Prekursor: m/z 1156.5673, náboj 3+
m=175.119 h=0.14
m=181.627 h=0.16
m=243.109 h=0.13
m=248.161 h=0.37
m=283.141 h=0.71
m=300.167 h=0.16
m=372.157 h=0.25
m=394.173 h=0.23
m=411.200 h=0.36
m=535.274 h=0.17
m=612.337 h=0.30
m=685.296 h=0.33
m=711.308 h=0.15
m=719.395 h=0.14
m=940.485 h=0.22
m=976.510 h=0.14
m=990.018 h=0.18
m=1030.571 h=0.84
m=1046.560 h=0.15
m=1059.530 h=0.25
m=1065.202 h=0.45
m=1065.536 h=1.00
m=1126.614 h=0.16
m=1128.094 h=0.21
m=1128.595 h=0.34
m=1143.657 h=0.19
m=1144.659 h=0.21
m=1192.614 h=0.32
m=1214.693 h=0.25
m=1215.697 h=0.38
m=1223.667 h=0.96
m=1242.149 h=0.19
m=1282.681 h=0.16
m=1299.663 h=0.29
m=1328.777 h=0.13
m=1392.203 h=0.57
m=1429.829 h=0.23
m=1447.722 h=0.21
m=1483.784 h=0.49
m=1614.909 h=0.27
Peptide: [Gln->pyro-Glu]-QYPANQGQDVEYLVTGTHPYPPGPGVALTADTK
Assignment confidence: high
Modified residues: cyclisation to pyroglutamate on the N-terminus
Calculated mass: 3466.6681 Da
Precursor error: +3.4 ppm
Bonds covered: 16 of 32
Neutral mass: 3466.680 Da
Order not fixed by the main ion series: Q1-Y2, A4-Q6, G7-Q8, T15-H18, P19-Y20, P22-V26, A27-L28, T29-D31, T32-K33
Annotated peaks: y31+++ isotope = 1065.536, y13 = 1223.667, internal-PAN = 283.141, y27++ = 1392.203, y15 = 1483.784, y31+++ = 1065.202, y2 = 248.161, internal-PANQ = 411.200, y22++ isotope = 1128.595, b6 = 685.296, y23++ = 1192.614, y13++ = 612.337, y25++ = 1299.663, b3 = 372.157, y19++ = 940.485, y22++ = 1128.094, y28-NH3++ = 1447.722, y24++ = 1242.149, y20++ = 990.018, y5 = 535.274, y12 = 1126.614, y21++ = 1046.560, y7 = 719.395, internal-NQ = 243.109

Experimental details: Species: Cricetulus griseus. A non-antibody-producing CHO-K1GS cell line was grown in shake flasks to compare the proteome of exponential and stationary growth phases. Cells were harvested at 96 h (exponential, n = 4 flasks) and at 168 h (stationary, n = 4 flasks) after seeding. The sample: strain: CHO-K1GS (non-antibody producing); material: cell pellet; medium: CD FortiCHO with 4 mM L-glutamine; treatment: cycloheximide before harvest; dose: 100 µg/ml for 5 min; time: 96 h (exponential phase). Digestion: trypsin. Data were collected with HCD fragmentation on Orbitrap Eclipse.